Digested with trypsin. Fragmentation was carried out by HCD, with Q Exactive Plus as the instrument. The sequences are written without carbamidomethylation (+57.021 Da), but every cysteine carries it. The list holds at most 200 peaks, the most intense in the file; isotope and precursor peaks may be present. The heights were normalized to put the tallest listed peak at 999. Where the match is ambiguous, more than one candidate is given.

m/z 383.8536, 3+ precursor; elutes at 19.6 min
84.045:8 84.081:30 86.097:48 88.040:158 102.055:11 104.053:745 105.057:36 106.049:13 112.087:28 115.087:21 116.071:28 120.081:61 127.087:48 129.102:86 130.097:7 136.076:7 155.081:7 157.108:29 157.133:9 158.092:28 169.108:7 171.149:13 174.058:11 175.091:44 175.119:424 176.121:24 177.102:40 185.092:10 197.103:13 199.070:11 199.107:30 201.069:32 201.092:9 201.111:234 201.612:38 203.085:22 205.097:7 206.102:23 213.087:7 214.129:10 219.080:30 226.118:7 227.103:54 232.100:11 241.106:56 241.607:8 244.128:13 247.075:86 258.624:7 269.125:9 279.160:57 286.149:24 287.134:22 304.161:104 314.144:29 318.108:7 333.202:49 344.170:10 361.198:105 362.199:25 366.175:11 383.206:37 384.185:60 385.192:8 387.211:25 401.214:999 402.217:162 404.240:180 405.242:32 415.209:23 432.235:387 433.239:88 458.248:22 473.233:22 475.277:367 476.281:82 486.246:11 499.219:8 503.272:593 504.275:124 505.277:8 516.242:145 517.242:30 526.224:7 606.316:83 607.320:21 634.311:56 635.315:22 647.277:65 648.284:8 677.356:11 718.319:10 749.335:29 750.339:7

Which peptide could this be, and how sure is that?
RGFAAMDPER
Probability: 0.99

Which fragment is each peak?
84.045 (Imm-E-H2O) | 88.040 (Imm-D) | 102.055 (Imm-E) | 104.053 (Imm-M) | 105.057 (Imm-M isotope) | 112.087 (Imm-R-NH3) | 120.081 (Imm-F) | 157.108 (y1-H2O) | 158.092 (y1-NH3) | 175.091 (internal AM-CO) | 175.119 (y1) | 176.121 (y1 isotope) | 177.102 (internal GF-CO) | 185.092 (internal DP-CO) | 197.103 (b2-NH3) | 199.107 (internal PE-CO) | 201.111 (y3++) | 201.612 (y3++ isotope) | 203.085 (internal AM) | 205.097 (internal GF) | 213.087 (internal DP) | 214.129 (b2) | 219.080 (internal MD-CO) | 227.103 (internal PE) | 247.075 (internal MD) | 258.624 (y4++) | 286.149 (y2-H2O) | 287.134 (y2-NH3) | 304.161 (y2) | 333.202 (a3) | 344.170 (b3-NH3) | 361.198 (b3) | 362.199 (b3 isotope) | 383.206 (y3-H2O) | 401.214 (y3) | 402.217 (y3 isotope) | 404.240 (a4) | 405.242 (a4 isotope) | 415.209 (b4-NH3) | 432.235 (b4) | 433.239 (b4 isotope) | 475.277 (a5) | 476.281 (a5 isotope) | 486.246 (b5-NH3) | 499.219 (y4-NH3) | 503.272 (b5) | 504.275 (b5 isotope) | 505.277 (b5 2nd isotope) | 516.242 (y4) | 517.242 (y4 isotope) | 606.316 (a6) | 607.320 (a6 isotope) | 634.311 (b6) | 635.315 (b6 isotope) | 647.277 (y5) | 648.284 (y5 isotope) | 718.319 (y6) | 749.335 (b7) | 750.339 (b7 isotope)

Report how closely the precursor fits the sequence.
Compared with the calculated m/z (383.8538), the error amounts to -0.6 ppm.

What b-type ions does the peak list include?
b2, b3, b4, b5, b6 and b7.